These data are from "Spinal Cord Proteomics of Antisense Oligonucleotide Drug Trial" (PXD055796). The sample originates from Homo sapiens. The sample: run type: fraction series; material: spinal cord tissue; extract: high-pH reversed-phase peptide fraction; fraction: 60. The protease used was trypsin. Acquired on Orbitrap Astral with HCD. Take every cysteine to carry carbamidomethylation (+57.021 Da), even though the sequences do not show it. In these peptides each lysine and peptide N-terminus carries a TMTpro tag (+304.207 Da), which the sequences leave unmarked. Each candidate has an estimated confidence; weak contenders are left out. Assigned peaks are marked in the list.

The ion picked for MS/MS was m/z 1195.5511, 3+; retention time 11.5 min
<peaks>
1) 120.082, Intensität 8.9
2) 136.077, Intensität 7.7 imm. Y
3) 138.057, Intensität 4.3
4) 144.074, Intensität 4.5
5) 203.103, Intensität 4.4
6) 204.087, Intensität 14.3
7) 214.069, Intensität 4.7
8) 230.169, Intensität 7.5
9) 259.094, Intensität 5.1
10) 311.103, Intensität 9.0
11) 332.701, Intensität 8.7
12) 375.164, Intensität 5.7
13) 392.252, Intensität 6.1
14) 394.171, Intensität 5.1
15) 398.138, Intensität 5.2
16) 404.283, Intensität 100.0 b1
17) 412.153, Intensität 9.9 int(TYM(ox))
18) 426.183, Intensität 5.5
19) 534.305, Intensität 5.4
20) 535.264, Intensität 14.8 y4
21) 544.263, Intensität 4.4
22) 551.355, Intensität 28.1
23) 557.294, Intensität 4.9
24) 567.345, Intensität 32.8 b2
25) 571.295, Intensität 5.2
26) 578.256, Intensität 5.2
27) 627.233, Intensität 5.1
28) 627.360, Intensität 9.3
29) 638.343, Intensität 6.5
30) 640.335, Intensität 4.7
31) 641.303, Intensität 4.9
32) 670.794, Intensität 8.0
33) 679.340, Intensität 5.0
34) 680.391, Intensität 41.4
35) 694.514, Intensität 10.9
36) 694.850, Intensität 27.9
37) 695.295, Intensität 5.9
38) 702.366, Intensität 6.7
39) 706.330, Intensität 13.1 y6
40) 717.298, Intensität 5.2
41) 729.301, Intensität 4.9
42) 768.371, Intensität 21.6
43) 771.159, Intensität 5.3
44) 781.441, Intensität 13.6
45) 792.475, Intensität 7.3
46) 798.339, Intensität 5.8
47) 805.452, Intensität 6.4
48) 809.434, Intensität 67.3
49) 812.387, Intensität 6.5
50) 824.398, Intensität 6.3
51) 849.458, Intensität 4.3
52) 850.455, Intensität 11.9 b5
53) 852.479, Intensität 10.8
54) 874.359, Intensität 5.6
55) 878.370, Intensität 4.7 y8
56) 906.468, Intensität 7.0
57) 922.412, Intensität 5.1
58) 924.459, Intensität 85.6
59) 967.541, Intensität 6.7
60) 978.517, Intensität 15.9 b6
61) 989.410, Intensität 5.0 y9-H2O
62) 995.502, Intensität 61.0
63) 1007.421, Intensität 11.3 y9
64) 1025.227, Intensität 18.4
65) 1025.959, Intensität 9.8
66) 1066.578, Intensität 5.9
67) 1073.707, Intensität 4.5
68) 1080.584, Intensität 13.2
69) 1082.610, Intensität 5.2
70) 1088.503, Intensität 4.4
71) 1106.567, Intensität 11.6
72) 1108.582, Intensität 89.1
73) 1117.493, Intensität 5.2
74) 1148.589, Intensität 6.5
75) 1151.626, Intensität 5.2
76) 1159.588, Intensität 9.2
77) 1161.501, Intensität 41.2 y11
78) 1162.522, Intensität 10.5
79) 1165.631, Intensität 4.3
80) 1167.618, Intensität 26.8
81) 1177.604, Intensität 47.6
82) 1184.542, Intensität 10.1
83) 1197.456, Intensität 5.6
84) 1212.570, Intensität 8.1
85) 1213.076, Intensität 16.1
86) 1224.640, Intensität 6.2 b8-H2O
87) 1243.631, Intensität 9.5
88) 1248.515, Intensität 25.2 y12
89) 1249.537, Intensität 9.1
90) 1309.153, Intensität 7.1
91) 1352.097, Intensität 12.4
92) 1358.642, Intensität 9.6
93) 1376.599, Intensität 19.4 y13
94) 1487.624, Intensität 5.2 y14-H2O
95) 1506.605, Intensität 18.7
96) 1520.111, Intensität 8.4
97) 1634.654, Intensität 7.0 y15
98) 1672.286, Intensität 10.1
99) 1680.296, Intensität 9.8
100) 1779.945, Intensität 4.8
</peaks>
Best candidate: VYPGEQYTYM(ox)LLATEEQSPGEGDGNCVTR (strong)
Modified residues: oxidation on M10; Elemental formula: C147[13C]7H235N37[15N]2O55S2; Mass error: -2.6 ppm; Share of listed intensity explained: 24%; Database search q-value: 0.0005; Organism: Homo sapiens; Order not fixed by the main ion series: P3-E5, Y7-T14, P19-G20, G22-D23, G24-N25, C26-R29